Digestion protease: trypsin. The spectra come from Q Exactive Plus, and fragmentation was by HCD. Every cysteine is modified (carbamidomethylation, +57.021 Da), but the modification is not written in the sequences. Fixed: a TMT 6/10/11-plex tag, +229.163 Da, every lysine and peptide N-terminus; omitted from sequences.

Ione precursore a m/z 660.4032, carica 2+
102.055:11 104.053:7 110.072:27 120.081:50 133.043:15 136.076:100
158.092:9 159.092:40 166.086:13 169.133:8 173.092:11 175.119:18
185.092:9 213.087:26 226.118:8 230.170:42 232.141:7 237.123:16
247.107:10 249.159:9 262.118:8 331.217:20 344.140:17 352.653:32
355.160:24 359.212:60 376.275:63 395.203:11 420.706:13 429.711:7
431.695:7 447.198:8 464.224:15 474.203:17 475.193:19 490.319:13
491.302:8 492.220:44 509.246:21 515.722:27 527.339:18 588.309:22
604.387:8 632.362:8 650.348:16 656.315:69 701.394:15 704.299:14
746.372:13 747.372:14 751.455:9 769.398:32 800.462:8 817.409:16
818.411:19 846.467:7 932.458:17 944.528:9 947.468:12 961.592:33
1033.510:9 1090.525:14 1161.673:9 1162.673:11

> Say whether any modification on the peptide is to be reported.
The answer is no.

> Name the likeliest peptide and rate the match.
  EPLFLDK [98%]

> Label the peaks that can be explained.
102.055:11[immonium E] 104.053:7[n/a] 110.072:27[n/a] 120.081:50[immonium F] 133.043:15[n/a] 136.076:100[n/a]
158.092:9[n/a] 159.092:40[n/a] 166.086:13[n/a] 169.133:8[n/a] 173.092:11[n/a] 175.119:18[n/a]
185.092:9[n/a] 213.087:26[n/a] 226.118:8[n/a] 230.170:42[cleaved tag] 232.141:7[n/a] 237.123:16[n/a]
247.107:10[n/a] 249.159:9[n/a] 262.118:8[n/a] 331.217:20[a1] 344.140:17[n/a] 352.653:32[n/a]
355.160:24[n/a] 359.212:60[b1] 376.275:63[y1] 395.203:11[n/a] 420.706:13[n/a] 429.711:7[n/a]
431.695:7[n/a] 447.198:8[n/a] 464.224:15[n/a] 474.203:17[n/a] 475.193:19[n/a] 490.319:13[n/a]
491.302:8[y2] 492.220:44[n/a] 509.246:21[n/a] 515.722:27[n/a] 527.339:18[n/a] 588.309:22[n/a]
604.387:8[y3] 632.362:8[n/a] 650.348:16[n/a] 656.315:69[n/a] 701.394:15[n/a] 704.299:14[n/a]
746.372:13[n/a] 747.372:14[n/a] 751.455:9[y4] 769.398:32[n/a] 800.462:8[n/a] 817.409:16[n/a]
818.411:19[n/a] 846.467:7[n/a] 932.458:17[n/a] 944.528:9[b6] 947.468:12[n/a] 961.592:33[y6]
1033.510:9[n/a] 1090.525:14[n/a] 1161.673:9[n/a] 1162.673:11[n/a]
Apparently also in the isolation window: NNTETSAVMVIGEIGGR (3+, m/z 659.68): y1 = 175.119, y2 = 232.141, y6 = 588.309, y7 = 701.394, y8 = 800.462, b7 = 947.468